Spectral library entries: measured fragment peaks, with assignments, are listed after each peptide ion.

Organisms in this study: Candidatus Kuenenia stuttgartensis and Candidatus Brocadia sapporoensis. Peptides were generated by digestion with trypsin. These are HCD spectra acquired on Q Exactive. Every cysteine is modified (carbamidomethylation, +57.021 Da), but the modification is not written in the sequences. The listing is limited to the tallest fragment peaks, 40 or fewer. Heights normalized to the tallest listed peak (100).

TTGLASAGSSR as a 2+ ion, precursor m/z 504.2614
70.066 (26)
72.082 (20)
72.149 (11)
74.061 (12) [a1]
84.082 (61)
86.097 (40) [L/I immonium]
110.072 (26)
120.081 (9)
129.103 (100)
130.087 (44)
143.118 (14)
147.113 (18)
155.118 (61)
157.098 (18)
159.077 (10)
171.113 (36)
175.107 (32) [a2]
175.123 (11)
183.114 (16)
185.092 (15) [b2-H2O]
203.103 (21) [b2]
240.135 (18)
242.114 (30) [b3-H2O]
244.166 (23)
260.125 (14) [b3]
302.049 (16)
335.754 (17)
341.219 (15)
341.754 (11)
406.206 (11) [y4]
418.997 (9)
426.807 (21)
477.243 (11) [y5]
500.393 (28)
512.393 (11)
564.275 (35) [y6]
635.313 (46) [y7]
670.500 (36)
682.499 (22)
805.419 (36) [y9]
Conf.: high, 99%

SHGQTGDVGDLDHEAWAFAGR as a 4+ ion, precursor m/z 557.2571
157.134 (21)
159.077 (26)
159.092 (55) [W immonium]
159.113 (23)
167.082 (49)
171.114 (40)
173.130 (28)
175.120 (65) [y1]
185.093 (24)
200.140 (21)
201.124 (29)
203.104 (19)
215.140 (20)
225.099 (60) [b2]
232.141 (21) [y2]
240.135 (29)
258.146 (32)
267.111 (21)
287.173 (22)
303.179 (38) [y3]
315.167 (30)
345.191 (20)
450.247 (52) [y4]
521.286 (47) [y5]
587.391 (91)
683.274 (57) [b7]
686.459 (100)
689.377 (60)
707.371 (27) [y6]
722.843 (23) [y13(2+)]
723.335 (27)
753.408 (19)
755.335 (52)
778.404 (39) [y7]
840.441 (43)
856.563 (26)
868.429 (24)
907.444 (42) [y8]
943.601 (29)
1000.618 (71)
Conf.: high, 99%

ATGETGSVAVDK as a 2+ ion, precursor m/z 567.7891
84.046 (14) [E-H2O immonium]
84.082 (72) [K-NH3 immonium]
85.012 (20)
86.097 (43)
87.056 (17)
88.040 (11) [D immonium]
89.072 (14)
96.947 (12)
100.077 (21)
101.072 (14)
102.056 (12) [E immonium]
104.054 (11)
110.072 (45)
115.087 (12)
118.999 (12)
129.103 (100) [y1-H2O]
130.087 (27) [y1-NH3]
136.077 (22)
145.098 (39) [a2]
147.113 (37) [y1]
149.010 (14)
156.077 (12)
159.077 (14)
173.093 (33) [b2]
175.120 (23)
186.088 (12)
187.072 (13)
212.104 (20) [b3-H2O]
240.136 (11)
244.130 (11) [y2-H2O]
247.058 (13)
262.141 (14) [y2]
432.248 (16) [y4]
535.287 (23)
675.380 (12) [y7]
728.361 (15)
776.408 (18) [y8]
777.396 (16)
905.457 (17) [y9]
962.473 (15) [y10]
Conf.: high, 99%